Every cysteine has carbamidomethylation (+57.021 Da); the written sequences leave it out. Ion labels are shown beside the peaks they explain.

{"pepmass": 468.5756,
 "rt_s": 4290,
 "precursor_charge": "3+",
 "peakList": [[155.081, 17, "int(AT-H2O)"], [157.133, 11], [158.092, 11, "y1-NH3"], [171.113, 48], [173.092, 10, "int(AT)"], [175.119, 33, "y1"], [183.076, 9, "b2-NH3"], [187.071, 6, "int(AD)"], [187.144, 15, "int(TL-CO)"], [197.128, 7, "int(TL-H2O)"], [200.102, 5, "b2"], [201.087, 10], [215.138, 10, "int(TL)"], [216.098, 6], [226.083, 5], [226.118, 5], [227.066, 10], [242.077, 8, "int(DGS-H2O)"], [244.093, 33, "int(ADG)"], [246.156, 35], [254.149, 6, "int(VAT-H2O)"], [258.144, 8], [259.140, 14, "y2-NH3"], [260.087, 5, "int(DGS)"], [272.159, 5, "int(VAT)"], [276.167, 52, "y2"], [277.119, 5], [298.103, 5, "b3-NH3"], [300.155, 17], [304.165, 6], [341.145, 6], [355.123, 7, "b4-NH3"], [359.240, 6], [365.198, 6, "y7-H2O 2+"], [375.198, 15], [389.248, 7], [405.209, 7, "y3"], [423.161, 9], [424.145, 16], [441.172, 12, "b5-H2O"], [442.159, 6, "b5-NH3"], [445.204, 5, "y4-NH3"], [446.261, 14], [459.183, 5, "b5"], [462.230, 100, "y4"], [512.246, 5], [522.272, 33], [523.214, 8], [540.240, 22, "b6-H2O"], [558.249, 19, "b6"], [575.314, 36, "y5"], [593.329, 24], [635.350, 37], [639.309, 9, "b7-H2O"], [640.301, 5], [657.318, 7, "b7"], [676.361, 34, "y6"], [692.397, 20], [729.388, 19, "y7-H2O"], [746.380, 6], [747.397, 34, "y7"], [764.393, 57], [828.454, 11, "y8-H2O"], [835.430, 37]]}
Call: QADGSVVATLGETR, 0.99
Formula: C57H98N18O23; Calculated monoisotopic mass: 1402.7052 Da; Protein match: Polyribonucleotide nucleotidyltransferase (pnp, Q5LN23); Protein positions: 26-39; Organism: Ruegeria pomeroyi; Residues whose order the peaks leave open: Q1-A2, D3-S5
Probable co-eluting peptide: VAELFEAR/2 at m/z 467.75, with 171.113 b2, 246.156 y2, 300.155 b3, 375.198 y3, 635.350 y5, 764.393 y6, 835.430 y7

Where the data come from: Species in the dataset: Alteromonas macleodii and Ruegeria pomeroyi DSS-3. Sample conditions: strain: DSS-3; material: cells; medium: acetate. The proteins had been digested by trypsin. The spectra were recorded on Orbitrap Fusion.